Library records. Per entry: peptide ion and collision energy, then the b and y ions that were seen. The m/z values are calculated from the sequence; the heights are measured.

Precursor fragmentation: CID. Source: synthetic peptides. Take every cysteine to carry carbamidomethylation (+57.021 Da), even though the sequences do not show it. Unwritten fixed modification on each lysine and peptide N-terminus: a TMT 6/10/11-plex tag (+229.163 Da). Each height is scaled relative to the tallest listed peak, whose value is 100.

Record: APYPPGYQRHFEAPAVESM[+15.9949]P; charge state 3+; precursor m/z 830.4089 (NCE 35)
301.207	2	b1
561.323	5	b3
630.340	5	b9++
649.286	5	y6
698.870	12	b10++
746.339	19	y7
755.429	2	b5
772.404	12	b11++
812.450	2	b6
817.376	5	y8
836.925	23	b12++
872.444	100	b13++
920.970	23	b14++
956.489	33	b15++
1006.023	74	b16++
1070.544	63	b17++
1095.010	5	y19++
1114.060	21	b18++
1187.578	9	b19++

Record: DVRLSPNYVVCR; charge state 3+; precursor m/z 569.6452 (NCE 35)
175.119	2	y1
300.687	3	b3++
335.150	2	y2
345.197	27	b1
348.679	1	y5++
400.745	3	b5++
434.218	4	y3
444.266	2	b2
454.226	3	y7++
506.293	3	b7++
533.286	6	y4
554.284	3	y9++
587.825	10	b8++
637.359	15	b9++
681.869	100	y11++
686.893	18	b10++
696.350	8	y5
766.908	6	b11++
810.393	2	y6
907.445	6	y7
994.477	3	y8
1107.562	2	y9

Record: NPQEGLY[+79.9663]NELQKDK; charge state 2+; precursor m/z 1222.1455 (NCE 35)
344.213	7	b1
376.276	36	y1
441.266	4	b2
491.303	7	y2
569.324	16	b3
666.898	1	y7++
698.367	49	b4
755.389	8	b5
788.413	3	y8++
844.955	7	y9++
848.561	22	y3
868.473	19	b6
873.466	10	y10++
937.987	5	y11++
976.619	20	y4
1002.016	90	y12++
1034.511	68	b13++
1050.543	100	y13++
1089.703	25	y5
1111.502	12	b7
1225.545	1	b8
1332.789	14	y7
1354.588	13	b9
1467.672	9	b10
1575.818	8	y8
1595.730	10	b11
1688.902	2	y9
1745.924	23	y10
1874.967	5	y11
1952.988	5	b12